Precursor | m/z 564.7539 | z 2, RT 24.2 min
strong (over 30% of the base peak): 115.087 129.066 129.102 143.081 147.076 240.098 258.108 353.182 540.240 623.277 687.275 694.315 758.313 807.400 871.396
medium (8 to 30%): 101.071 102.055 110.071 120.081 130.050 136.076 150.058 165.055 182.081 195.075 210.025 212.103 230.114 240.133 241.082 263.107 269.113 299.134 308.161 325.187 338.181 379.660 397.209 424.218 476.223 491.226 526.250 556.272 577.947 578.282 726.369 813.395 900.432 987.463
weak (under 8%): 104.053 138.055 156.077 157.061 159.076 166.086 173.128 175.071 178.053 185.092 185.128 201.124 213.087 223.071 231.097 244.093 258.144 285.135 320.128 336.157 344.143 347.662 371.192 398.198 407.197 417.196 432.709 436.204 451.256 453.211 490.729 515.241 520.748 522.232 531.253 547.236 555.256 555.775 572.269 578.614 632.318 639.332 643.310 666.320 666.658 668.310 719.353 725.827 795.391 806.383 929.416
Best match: EQIAM[+15.9949]SDRY (near certain)
Theoretical neutral mass: 1127.4917 Da | Mass error: +1.3 ppm | Explained intensity: 50% | Precursor neutral mass: 1127.493 Da | Order not fixed by the main ion series: E1-Q2
Identified fragments:
- 182.08: y1
- 338.18: y2
- 453.21: y3
- 540.24: y4
- 687.28: y5
- 344.14: y5^2
- 758.31: y6
- 379.66: y6^2
- 871.40: y7
- 436.20: y7^2
- 258.11: b2
- 371.19: b3
- 522.23: y4-H2O
- 623.28: y5-CH4SO
- 694.32: y6-CH4SO
- 347.66: y6-CH4SO^2
- 807.40: y7-CH4SO
- 491.23: y8-H2O^2
- 240.10: b2-H2O
- 241.08: b2-NH3
- 353.18: b3-H2O
- 424.22: b4-H2O
- 929.42: b8-H2O
- 102.06: a1
- 230.11: a2
- 185.13: internal IA
- 101.07: immonium Q
- 104.05: immonium M
- 136.08: immonium Y

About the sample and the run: The biological source of the sample is Homo sapiens. Conditions of this sample: material: prefrontal cortex, sarkosyl-insoluble filament extract; clinical group: FTLD-TDP type C; extract: sarkosyl-insoluble, chymotrypsin digest; fraction: 1. The enzyme used for digestion was chymotrypsin. Precursors were fragmented using HCD; instrument: Q Exactive Plus.